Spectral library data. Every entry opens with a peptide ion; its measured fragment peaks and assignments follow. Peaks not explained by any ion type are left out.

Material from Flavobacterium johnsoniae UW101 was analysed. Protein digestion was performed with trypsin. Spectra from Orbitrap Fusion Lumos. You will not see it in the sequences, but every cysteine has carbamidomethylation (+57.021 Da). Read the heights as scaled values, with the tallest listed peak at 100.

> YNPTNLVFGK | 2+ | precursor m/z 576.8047
120.080 4 Imm-F
129.102 8 y1-H2O+
136.075 100 Imm-Y
147.112 7 y1+
171.112 11 internal PT-CO
181.097 4 internal PT-H2O
199.108 4 internal PT
204.133 21 y2+
250.118 15 a2+
261.086 40 b2-NH3+
278.113 37 b2+
313.149 11 internal NPT
351.202 31 y3+
358.139 6 b3-NH3+
426.234 29 internal PTNL
438.252 57 y8++
450.271 18 y4+
525.302 22 internal PTNLV
563.355 8 y5+
672.369 8 internal PTNLVF
677.397 21 y6+
778.445 21 y7+
857.486 7 y8-H2O+
875.496 84 y8+
Chance of being right: 0.99